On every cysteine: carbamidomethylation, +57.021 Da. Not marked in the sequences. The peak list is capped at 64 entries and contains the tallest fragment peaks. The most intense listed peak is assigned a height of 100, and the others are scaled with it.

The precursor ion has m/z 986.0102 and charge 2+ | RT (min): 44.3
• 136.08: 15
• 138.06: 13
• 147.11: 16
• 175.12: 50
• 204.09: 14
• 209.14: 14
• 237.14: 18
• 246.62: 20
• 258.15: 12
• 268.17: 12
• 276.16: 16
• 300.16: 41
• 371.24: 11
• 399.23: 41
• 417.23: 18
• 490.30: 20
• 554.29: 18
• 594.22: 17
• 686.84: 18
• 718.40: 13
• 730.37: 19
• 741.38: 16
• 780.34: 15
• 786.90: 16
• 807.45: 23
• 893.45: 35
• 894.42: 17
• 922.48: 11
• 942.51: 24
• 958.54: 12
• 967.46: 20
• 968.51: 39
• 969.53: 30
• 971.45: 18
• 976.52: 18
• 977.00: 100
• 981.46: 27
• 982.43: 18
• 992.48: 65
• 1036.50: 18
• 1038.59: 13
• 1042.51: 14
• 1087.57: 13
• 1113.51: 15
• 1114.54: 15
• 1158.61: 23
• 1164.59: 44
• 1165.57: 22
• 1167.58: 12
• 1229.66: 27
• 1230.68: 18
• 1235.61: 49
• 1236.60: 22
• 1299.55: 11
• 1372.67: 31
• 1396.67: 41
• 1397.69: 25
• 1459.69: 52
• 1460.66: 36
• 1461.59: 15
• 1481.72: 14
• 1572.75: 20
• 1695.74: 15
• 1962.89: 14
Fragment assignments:
- y1+, 147.11
- y2-H2O+, 258.15
- y2+, 276.16
- b3+, 300.16
- y3-H2O+, 371.24
- b4+, 399.23
- y4+, 490.30
- y13++, 686.84
- b7-H2O+, 718.40
- y14++, 730.37
- b15++, 741.38
- y15++, 786.90
- b8+, 807.45
- parent-H2O++, 977.00
- y9+, 1036.50
- y11+, 1164.59
- y12+, 1235.61
- y13+, 1372.67
- y14+, 1459.69
- b15+, 1481.72
Best candidate: ADLVISHAGAGSCLETLEK - high, 99%
Modifications: only the fixed ones
Chemical formula: C83H139N23O30S
Monoisotopic mass: 1969.9779 Da
Precursor error: +14.2 ppm
Bond coverage: 10 of 18
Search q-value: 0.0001
Observed mass: 1970.006 Da

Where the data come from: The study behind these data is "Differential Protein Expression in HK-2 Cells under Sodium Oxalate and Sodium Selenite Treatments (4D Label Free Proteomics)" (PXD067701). The sample comes from Homo sapiens. Sample conditions: strain: HK-2; material: cells. Digestion: trypsin. Run on Q Exactive, fragmented with HCD.